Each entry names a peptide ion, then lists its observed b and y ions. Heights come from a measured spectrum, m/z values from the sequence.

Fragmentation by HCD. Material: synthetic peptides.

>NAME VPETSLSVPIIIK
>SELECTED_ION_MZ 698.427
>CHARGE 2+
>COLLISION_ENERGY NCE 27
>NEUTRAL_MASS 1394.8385
147.113 <13> [y1]
197.128 <9> [b2]
260.197 <11> [y2]
326.171 <8> [b3]
373.281 <4> [y3]
427.219 <3> [b4]
583.418 <19> [y5]
627.335 <7> [b6]
648.892 <100> [y12²⁺]
682.486 <6> [y6]
714.367 <3> [b7]
769.518 <29> [y7]
813.435 <4> [b8]
882.602 <20> [y8]
969.634 <15> [y9]
1023.572 <7> [b10]
1070.682 <24> [y10]
1136.656 <4> [b11]
1199.725 <16> [y11]

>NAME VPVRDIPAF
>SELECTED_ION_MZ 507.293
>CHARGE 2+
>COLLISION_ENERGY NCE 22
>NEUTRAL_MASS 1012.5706
166.086 <57> [y1]
197.128 <7> [b2]
237.123 <2> [y2]
296.197 <1> [b3]
334.176 <76> [y3]
340.708 <10> [b6²⁺]
389.235 <33> [b7²⁺]
424.753 <57> [b8²⁺]
447.260 <2> [y4]
452.298 <1> [b4]
457.758 <63> [y8²⁺]
567.325 <4> [b5]
680.409 <100> [b6]
718.388 <2> [y6]
817.457 <10> [y7]
848.499 <68> [b8]
914.509 <17> [y8]

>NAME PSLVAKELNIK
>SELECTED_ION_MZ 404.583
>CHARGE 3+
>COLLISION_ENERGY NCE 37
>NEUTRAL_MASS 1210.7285
147.113 <91> [y1]
185.092 <97> [b2]
244.166 <1> [y4²⁺]
260.197 <54> [y2]
298.176 <100> [b3]
363.213 <3> [b7²⁺]
372.734 <16> [y6²⁺]
374.240 <61> [y3]
397.245 <37> [b4]
408.253 <13> [y7²⁺]
419.755 <1> [b8²⁺]
457.787 <10> [y8²⁺]
487.324 <59> [y4]
514.329 <2> [y9²⁺]
533.319 <1> [b10²⁺]
557.845 <2> [y10²⁺]
596.377 <3> [b6]
616.366 <71> [y5]
725.419 <4> [b7]
744.461 <30> [y6]
815.499 <44> [y7]
838.503 <3> [b8]
914.567 <16> [y8]
952.546 <1> [b9]

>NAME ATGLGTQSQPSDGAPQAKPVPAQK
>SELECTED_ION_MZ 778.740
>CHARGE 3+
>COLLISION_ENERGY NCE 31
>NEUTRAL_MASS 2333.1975
147.113 <5> [y1]
173.092 <14> [b2]
230.114 <12> [b3]
275.171 <4> [y2]
343.198 <4> [b4]
346.208 <3> [y3]
443.261 <41> [y4]
501.267 <3> [b6]
532.317 <27> [y10²⁺]
596.346 <11> [y12²⁺]
629.325 <3> [b7]
639.382 <24> [y6]
653.859 <3> [y13²⁺]
697.375 <4> [y14²⁺]
716.357 <4> [b8]
745.902 <100> [y15²⁺]
809.931 <7> [y16²⁺]
838.515 <5> [y8]
844.416 <5> [b9]
853.447 <23> [y17²⁺]
917.476 <7> [y18²⁺]
946.479 <18> [b20²⁺]
968.000 <3> [y19²⁺]
996.511 <4> [y20²⁺]
1063.626 <36> [y10]
1191.684 <8> [y12]
1306.711 <2> [y13]
1393.743 <2> [y14]
1490.796 <18> [y15]

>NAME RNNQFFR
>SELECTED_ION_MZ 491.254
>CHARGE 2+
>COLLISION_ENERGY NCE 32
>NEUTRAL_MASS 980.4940
175.119 <100> [y1]
257.130 <8> [b4²⁺]
322.187 <10> [y2]
330.664 <5> [b5²⁺]
385.194 <8> [b3]
469.256 <13> [y3]
513.253 <43> [b4]
597.314 <8> [y4]
660.321 <56> [b5]
711.357 <19> [y5]
807.390 <47> [b6]
825.400 <55> [y6]

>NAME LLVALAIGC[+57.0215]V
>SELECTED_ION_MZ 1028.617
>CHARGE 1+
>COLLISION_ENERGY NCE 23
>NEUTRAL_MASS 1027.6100
335.138 <4> [y3]
397.281 <9> [b4]
448.222 <7> [y4]
510.365 <16> [b5]
519.260 <17> [y5]
581.402 <100> [b6]
632.344 <10> [y6]
694.486 <72> [b7]
703.381 <9> [y7]
751.508 <28> [b8]
802.449 <4> [y8]
911.538 <28> [b9]

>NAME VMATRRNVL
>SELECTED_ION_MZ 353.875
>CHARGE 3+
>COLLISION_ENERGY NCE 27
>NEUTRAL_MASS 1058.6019
132.102 <3> [y1]
231.116 <1> [b2]
231.170 <1> [y2]
379.735 <1> [y6²⁺]
415.254 <41> [y7²⁺]
480.774 <100> [y8²⁺]
501.314 <1> [y4]

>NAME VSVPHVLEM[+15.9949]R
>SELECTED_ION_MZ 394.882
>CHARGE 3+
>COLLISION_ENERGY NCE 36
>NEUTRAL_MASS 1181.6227
175.119 <35> [y1]
187.108 <29> [b2]
322.154 <29> [y2]
400.708 <100> [y6²⁺]
449.234 <40> [y7²⁺]
451.197 <12> [y3]
564.281 <77> [y4]
663.349 <93> [y5]
800.408 <26> [y6]
897.461 <13> [y7]

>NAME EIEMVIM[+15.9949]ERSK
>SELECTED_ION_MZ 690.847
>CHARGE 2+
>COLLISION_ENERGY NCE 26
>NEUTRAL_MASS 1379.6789
147.113 <3> [y1]
234.145 <10> [y2]
243.134 <36> [b2]
372.177 <52> [b3]
390.246 <19> [y3]
439.742 <6> [y7²⁺]
503.217 <28> [b4]
505.262 <32> [y8²⁺]
519.289 <18> [y4]
569.783 <82> [y9²⁺]
602.285 <23> [b5]
626.325 <17> [y10²⁺]
666.324 <45> [y5]
779.408 <100> [y6]
862.405 <2> [b7]
878.476 <56> [y7]
991.448 <2> [b8]
1009.517 <47> [y8]
1138.559 <51> [y9]
1147.549 <6> [b9]
1234.581 <6> [b10]

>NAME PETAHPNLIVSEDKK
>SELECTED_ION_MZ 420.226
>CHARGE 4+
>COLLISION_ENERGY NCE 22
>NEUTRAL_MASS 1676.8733
138.108 <12> [y2²⁺]
147.113 <4> [y1]
195.621 <4> [y3²⁺]
227.103 <5> [b2]
260.142 <2> [y4²⁺]
268.627 <9> [b5²⁺]
275.208 <8> [y2]
303.658 <16> [y5²⁺]
328.150 <1> [b3]
349.201 <1> [y9³⁺]
353.193 <8> [y6²⁺]
374.175 <12> [b7²⁺]
381.552 <39> [y10³⁺]
390.235 <8> [y3]
399.187 <2> [b4]
409.735 <2> [y7²⁺]
430.717 <100> [b8²⁺]
466.277 <2> [y8²⁺]
484.600 <9> [y13³⁺]
487.259 <56> [b9²⁺]
511.263 <2> [b14³⁺]
519.277 <10> [y4]
523.298 <3> [y9²⁺]
527.614 <8> [y14³⁺]
536.246 <13> [b5]
536.793 <10> [b10²⁺]
571.824 <11> [y10²⁺]
580.309 <2> [b11²⁺]
606.309 <52> [y5]
644.830 <1> [b12²⁺]
702.344 <5> [b13²⁺]
705.378 <14> [y6]
860.426 <6> [b8]
973.510 <4> [b9]

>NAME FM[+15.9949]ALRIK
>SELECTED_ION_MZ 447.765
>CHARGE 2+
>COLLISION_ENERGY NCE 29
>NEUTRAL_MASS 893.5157
147.113 <11> [y1]
260.197 <3> [y2]
295.111 <11> [b2]
300.713 <2> [y5²⁺]
318.170 <3> [b5²⁺]
366.148 <4> [b3]
374.231 <19> [y6²⁺]
529.382 <16> [y4]
600.419 <100> [y5]
635.333 <4> [b5]
747.455 <15> [y6]